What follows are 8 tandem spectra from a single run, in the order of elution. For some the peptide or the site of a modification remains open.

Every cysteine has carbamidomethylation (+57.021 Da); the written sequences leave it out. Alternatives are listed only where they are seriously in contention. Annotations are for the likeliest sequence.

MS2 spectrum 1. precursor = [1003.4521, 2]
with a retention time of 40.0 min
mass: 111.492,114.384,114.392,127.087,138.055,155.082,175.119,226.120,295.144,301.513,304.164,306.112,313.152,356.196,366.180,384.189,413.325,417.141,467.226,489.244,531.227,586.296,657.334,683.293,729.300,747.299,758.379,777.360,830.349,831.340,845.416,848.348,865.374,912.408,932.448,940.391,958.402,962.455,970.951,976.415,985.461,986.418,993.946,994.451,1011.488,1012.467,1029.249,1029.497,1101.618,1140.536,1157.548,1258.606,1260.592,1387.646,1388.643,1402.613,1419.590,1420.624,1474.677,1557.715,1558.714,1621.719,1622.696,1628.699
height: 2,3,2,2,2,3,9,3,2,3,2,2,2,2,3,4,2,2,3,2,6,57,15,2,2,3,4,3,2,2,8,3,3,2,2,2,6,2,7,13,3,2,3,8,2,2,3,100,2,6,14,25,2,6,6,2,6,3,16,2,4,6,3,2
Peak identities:
175.119,y1
304.164,y2
489.244,y4
586.296,y5
657.334,y6
758.379,y7
845.416,y8
932.448,y9
1029.497,y10
1157.548,y11
1258.606,y12
1387.646,y13
1474.677,y14
1621.719,y15
155.082,b2
226.120,b3
313.152,b4
384.189,b5
531.227,b6
747.299,b8
848.348,b9
976.415,b10
1011.488,y10-18
1012.467,y10-17
1140.536,y11-17
1557.715,y15-64
295.144,b4-18
366.180,b5-18
467.226,b6-64
912.408,b10-64
958.402,b10-18
127.087,a2
356.196,a5
970.951,p-64(2+)
993.946,p-18(2+)
994.451,p-17(2+)
306.112,internal-SAM[+15.9949]
1388.643,y13 iso1
1558.714,y15-64 iso1
Shortlist:
#1 GPASAM[+15.9949]SETQPSSTAPGQER picked at isotope +1 0.99
PTMs: oxidation on M6
Calculated monoisotopic mass: 2003.8854 Da
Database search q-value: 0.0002
Measured neutral mass: 2004.890 Da (M+1 peak)
Residues the ladder does not order: G1-P2, G17-Q18

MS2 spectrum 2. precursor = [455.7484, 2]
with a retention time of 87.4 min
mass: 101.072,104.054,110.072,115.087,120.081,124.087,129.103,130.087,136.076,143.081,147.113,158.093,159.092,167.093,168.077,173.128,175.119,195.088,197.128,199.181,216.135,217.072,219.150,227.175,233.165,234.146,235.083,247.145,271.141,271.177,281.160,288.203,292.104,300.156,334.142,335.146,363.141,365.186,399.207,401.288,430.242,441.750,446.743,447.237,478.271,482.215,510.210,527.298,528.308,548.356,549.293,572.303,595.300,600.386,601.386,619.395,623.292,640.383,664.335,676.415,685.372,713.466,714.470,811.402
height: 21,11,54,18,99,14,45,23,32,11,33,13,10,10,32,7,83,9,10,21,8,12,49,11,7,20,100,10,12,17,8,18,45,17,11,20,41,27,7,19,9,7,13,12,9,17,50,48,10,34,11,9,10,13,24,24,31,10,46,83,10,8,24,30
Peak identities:
175.119,y1
288.203,y2
401.288,y3
548.356,y4
619.395,y5
676.415,y6
235.083,b2
292.104,b3
363.141,b4
510.210,b5
623.292,b6
158.093,y1-17
271.177,y2-17
217.072,b2-18
335.146,a4
482.215,a5
595.300,a6
446.743,p-18(2+)
447.237,p-17(2+)
199.181,internal-LI-28
227.175,internal-LI
110.072,imm H
120.081,imm F
Shortlist:
#1 HD[-18.0106]GAFLIR 0.85
PTMs: dehydration on D2
Calculated monoisotopic mass: 909.4821 Da
Error: +0.2 ppm
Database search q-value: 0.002
Measured neutral mass: 909.482 Da
Residues the ladder does not order: H1-D2

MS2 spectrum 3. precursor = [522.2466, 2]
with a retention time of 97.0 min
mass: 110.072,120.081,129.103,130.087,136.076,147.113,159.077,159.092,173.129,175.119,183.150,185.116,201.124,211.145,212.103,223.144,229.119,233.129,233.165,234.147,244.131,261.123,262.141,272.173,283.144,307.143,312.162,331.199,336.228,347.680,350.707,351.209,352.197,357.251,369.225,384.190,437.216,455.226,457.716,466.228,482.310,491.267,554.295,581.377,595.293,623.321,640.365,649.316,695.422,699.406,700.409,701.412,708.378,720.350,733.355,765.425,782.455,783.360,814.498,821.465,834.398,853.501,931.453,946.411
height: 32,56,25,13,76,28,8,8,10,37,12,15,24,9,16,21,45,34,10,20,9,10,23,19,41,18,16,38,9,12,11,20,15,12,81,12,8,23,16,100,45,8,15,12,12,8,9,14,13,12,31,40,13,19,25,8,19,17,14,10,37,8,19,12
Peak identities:
147.113,y1
307.143,y2
491.267,y4
783.360,y6
261.123,b2
129.103,y1-18
130.087,y1-17
233.129,a2
136.076,imm Y
Shortlist:
#1 PYYEALCK 0.40
Measured neutral mass: 1042.479 Da

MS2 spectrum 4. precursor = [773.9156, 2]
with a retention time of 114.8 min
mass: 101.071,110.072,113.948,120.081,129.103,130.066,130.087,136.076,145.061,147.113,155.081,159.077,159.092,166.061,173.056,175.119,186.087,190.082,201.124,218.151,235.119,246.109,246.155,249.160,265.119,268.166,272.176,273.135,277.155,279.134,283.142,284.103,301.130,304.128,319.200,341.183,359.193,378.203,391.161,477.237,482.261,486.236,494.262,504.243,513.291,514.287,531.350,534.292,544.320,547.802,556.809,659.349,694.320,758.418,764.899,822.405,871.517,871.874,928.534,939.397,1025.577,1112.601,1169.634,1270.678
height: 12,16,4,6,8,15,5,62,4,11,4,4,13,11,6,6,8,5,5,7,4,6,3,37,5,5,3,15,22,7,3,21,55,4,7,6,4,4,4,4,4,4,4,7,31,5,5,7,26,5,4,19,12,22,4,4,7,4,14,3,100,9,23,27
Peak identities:
175.119,y1
246.155,y2
544.320,y5
659.349,y6
758.418,y7
1025.577,y10
513.291,y10(2+)
1112.601,y11
556.809,y11(2+)
1169.634,y12
1270.678,y13
277.155,b2
378.203,b3
547.802,y11-18(2+)
504.243,b5-18
249.160,a2
145.061,internal-GS
155.081,internal-PG
159.077,internal-TG
173.056,internal-N[+0.9840]G
246.109,internal-TGS
265.119,internal-YT
268.166,internal-PGL
482.261,internal-PGLVN[+0.9840]
101.071,imm Q
136.076,imm Y
Shortlist:
#1 LYTGSPGLVN[+0.9840]GLQAR 0.99
PTMs: deamidation on N10
Calculated monoisotopic mass: 1545.8151 Da
Error: +1.0 ppm
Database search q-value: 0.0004
Measured neutral mass: 1545.817 Da
Residues the ladder does not order: L1-Y2, P6-L8, G11-Q13

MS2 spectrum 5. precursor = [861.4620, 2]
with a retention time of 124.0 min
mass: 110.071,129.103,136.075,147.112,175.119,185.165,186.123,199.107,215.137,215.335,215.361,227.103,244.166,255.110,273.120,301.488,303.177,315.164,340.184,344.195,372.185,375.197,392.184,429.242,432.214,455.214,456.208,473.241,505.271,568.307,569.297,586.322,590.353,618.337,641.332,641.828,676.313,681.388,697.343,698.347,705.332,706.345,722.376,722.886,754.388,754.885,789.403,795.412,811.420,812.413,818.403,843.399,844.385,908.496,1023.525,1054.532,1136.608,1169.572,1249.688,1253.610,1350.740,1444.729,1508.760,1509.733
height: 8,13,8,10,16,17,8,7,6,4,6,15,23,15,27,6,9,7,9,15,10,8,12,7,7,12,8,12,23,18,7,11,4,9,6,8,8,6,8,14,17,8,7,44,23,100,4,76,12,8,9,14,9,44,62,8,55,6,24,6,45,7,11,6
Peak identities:
175.119,y1
641.332,y5
698.347,y6
795.412,y7
908.496,y8
1023.525,y9
1136.608,y10
1249.688,y11
1350.740,y12
273.120,b3
372.185,b4
473.241,b5
586.322,b6
255.110,b3-18
456.208,b5-17
568.307,b6-18
569.297,b6-17
681.388,b7-18
344.195,a4
215.137,internal-TL
315.164,internal-TNV
110.071,imm H
Shortlist:
#1 GTNVTLIDLPGHESLR 0.99
PTMs: none
Calculated monoisotopic mass: 1720.9108 Da
Error: -0.8 ppm
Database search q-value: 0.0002
Measured neutral mass: 1720.909 Da
Residues the ladder does not order: G1-N3, H12-L15

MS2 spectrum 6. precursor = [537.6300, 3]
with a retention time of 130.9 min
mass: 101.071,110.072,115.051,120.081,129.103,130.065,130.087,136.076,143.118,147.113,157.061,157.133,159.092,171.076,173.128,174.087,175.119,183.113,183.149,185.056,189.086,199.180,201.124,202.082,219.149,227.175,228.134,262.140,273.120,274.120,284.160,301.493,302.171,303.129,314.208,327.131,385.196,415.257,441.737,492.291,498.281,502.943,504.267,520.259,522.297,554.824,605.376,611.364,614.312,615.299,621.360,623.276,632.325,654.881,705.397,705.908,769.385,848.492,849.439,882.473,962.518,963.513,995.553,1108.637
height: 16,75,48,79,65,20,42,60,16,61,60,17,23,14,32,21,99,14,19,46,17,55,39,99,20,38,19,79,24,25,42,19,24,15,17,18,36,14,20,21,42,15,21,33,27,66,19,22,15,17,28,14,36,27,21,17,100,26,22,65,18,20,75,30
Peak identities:
147.113,y1
262.140,y2
504.267,y4
632.325,y5
769.385,y6
385.196,y6(2+)
882.473,y7
441.737,y7(2+)
995.553,y8
498.281,y8(2+)
1108.637,y9
554.824,y9(2+)
611.364,y10(2+)
654.881,y11(2+)
202.082,b2
303.129,b3
129.103,y1-18
130.087,y1-17
614.312,y5-18
615.299,y5-17
185.056,b2-17
174.087,a2
171.076,internal-TS-18
173.128,internal-SL-28
183.113,internal-SL-18
189.086,internal-TS
199.180,internal-LI-28
201.124,internal-SL
227.175,internal-LI
284.160,internal-TSL-18
302.171,internal-TSL
314.208,internal-SLI
415.257,internal-TSLI
492.291,internal-LLHQ
101.071,imm Q
110.072,imm H
Shortlist:
#1 SNTSLILLHQLEDK 0.90
#2 SNTSLIILHQLEDK 0.10
PTMs: none
Calculated monoisotopic mass: 1609.8675 Da
Error: +0.4 ppm
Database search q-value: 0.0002
Measured neutral mass: 1609.868 Da
Residues the ladder does not order: S1-N2, L11-E12

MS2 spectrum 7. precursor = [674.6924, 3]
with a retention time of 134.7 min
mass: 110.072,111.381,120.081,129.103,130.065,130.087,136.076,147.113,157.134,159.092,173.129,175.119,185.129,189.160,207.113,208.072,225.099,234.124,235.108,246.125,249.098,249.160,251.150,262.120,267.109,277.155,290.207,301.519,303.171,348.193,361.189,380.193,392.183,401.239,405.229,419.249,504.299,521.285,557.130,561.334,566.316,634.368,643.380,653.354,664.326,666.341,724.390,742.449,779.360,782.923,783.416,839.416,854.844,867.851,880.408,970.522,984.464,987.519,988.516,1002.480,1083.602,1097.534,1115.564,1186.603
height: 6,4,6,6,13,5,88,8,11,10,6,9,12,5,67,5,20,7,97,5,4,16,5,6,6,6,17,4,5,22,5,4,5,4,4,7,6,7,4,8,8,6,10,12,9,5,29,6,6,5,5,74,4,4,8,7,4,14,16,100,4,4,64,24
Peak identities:
147.113,y1
173.129,y3(2+)
643.380,y7
742.449,y8
782.923,y16(2+)
185.129,b2
839.416,b17(2+)
129.103,y1-18
130.087,y1-17
157.134,a2
110.072,imm H
159.092,imm W
Shortlist:
#1 IASWSDVVN[+0.9840]AHVVPGSGVVK 0.25
Measured neutral mass: 2021.055 Da

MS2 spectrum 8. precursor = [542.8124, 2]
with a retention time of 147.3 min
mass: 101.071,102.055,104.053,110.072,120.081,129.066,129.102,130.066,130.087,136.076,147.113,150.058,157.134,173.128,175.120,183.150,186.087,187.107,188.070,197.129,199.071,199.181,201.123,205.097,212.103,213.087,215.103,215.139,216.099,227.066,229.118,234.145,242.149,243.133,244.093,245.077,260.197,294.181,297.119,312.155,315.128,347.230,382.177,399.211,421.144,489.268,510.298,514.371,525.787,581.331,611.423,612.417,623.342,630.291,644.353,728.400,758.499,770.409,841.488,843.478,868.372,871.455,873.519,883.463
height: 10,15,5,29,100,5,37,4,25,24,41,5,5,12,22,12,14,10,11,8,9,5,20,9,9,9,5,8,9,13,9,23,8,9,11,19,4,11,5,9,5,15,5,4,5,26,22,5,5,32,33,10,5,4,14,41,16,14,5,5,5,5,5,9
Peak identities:
175.120,y1
514.371,y4
611.423,y5
758.499,y6
873.519,y7
212.103,b2
120.081,imm F
Shortlist:
#1 NPDFPILIR 0.80
Measured neutral mass: 1083.610 Da

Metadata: Sample conditions: organism: Gallus gallus; fraction: high-pH fraction 7. Peptides were generated by digestion with trypsin. Run on Q Exactive, fragmented with HCD.